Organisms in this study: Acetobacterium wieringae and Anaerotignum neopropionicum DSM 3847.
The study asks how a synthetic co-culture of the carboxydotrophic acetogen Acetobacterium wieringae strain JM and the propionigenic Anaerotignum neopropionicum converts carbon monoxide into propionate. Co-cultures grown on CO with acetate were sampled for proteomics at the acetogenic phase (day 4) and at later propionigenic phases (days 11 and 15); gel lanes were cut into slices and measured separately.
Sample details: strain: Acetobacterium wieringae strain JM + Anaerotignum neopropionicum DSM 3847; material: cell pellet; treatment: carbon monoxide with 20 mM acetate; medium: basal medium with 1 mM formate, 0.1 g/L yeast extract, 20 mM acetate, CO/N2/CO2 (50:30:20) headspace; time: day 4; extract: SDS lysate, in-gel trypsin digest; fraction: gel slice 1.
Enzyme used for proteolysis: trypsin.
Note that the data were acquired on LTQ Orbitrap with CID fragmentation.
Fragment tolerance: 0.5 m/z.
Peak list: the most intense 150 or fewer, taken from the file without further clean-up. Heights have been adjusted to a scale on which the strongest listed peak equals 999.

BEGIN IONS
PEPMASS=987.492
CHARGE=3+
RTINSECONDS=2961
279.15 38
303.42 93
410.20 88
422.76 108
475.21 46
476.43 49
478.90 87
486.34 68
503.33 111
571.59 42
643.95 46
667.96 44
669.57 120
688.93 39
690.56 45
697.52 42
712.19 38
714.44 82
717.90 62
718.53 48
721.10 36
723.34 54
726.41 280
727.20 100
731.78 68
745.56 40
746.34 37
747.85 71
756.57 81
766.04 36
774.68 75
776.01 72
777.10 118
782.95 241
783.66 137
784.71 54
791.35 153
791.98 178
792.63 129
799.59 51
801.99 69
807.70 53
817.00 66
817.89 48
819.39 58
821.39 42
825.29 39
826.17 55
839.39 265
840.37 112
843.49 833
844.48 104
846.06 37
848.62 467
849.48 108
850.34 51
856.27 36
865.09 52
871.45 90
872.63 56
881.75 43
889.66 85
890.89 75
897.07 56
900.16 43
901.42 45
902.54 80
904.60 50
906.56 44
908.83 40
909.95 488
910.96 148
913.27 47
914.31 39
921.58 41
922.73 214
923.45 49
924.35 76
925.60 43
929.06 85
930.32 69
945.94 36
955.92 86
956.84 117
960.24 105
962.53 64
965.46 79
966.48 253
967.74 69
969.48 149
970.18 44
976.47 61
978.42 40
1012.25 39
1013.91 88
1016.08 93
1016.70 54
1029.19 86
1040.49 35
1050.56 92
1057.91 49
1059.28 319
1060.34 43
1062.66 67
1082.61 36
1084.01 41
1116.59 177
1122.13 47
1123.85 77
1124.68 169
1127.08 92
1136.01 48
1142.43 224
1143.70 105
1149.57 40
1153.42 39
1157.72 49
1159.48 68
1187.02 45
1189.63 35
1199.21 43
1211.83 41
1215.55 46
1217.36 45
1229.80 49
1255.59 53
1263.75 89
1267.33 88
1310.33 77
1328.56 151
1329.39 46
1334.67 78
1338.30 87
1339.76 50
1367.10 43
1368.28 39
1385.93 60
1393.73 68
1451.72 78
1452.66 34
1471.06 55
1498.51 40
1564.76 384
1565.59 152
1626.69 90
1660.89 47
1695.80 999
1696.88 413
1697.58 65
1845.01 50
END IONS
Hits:
#1 GITNAADASEVIGEGLQAFC(cam)IPGSVAEQR (prob. 99%)
Molecular formula: C125H202N36O45S | Monoisotopic mass: 2959.4345 Da | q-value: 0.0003 | Precursor neutral mass: 2959.454 Da | Order not fixed by the main ion series: G1-A8, S9-E10, G13-E14, G15-Q17, P22-V25, A26-R29
Annotated peaks: y(4) at 503.33, y(8) at 843.49, y(9)(2+) at 478.90, y(10) at 1116.59, y(11) at 1263.75, y(12) at 1334.67, y(15)(2+) at 817.00, y(17)(2+) at 909.95, y(18)(2+) at 966.48, y(19)(2+) at 1016.08, b(8) at 714.44, b(10) at 930.32, b(12) at 1142.43, b(14) at 1328.56, b(17) at 1626.69, b(19) at 1845.01, b(21)(2+) at 1059.28, b(21)-18(2+) at 1050.56, y(8) isotope at 844.48, b(14) isotope at 1329.39